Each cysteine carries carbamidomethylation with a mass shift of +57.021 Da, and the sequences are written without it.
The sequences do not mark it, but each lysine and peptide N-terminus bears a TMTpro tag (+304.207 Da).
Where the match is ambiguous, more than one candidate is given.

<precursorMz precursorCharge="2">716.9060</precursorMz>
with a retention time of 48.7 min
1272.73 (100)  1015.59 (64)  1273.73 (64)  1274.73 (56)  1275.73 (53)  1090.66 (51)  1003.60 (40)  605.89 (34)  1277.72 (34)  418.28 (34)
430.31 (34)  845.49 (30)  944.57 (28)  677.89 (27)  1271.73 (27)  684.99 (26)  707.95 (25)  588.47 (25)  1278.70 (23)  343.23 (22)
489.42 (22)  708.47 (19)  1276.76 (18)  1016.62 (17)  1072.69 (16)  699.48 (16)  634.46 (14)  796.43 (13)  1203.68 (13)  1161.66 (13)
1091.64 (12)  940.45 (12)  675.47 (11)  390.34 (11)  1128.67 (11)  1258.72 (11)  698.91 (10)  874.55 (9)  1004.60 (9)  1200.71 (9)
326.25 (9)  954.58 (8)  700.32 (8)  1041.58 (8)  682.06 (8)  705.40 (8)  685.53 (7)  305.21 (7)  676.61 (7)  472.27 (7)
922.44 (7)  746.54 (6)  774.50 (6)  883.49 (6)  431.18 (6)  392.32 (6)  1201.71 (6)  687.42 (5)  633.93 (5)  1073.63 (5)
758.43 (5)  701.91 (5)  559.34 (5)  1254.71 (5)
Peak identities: 343.23: y3, 472.27: y4, 559.34: y5, 687.42: y6, 758.43: y7, 845.49: y8, 944.57: y9, 1015.59: y10, 418.28: b1, 489.42: b2, 588.47: b3, 675.47: b4, 746.54: b5, 874.55: b6, 1090.66: b8, 1258.72: b10, 326.25: y3-NH3, 1072.69: b8-H2O, 390.34: a1, 707.95: precursor-H2O++, 1016.62: y10 iso1, 1091.64: b8 iso1
ID: LAVSAQSEPAR, 0.99
Mods: only the fixed ones | Formula: C55[13C]7H106N16[15N]2O20 | Monoisotopic mass: 1431.8006 Da | Error: -2.2 ppm | Matched intensity: 35% | Bond coverage: 9 of 10 | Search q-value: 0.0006 | Protein: Small subunit processome component 20 homolog (UTP20, O75691) | Residues: 2251-2261 | Observed mass: 1431.797 Da | Residues the ladder does not order: P9-A10

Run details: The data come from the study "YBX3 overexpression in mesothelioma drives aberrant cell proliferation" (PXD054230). Source organism: Homo sapiens. Conditions of this sample: material: cultured cells; extract: OOPS interface (RNA-bound proteins); mixed conditions: mesothelioma patient-derived cell lines 7T, 8T, 13T and healthy primary control cells. Enzyme used for proteolysis: trypsin. How were the spectra acquired? On Orbitrap Fusion Lumos, using CID. Fragments were measured at unit resolution, so match them within 0.5 m/z.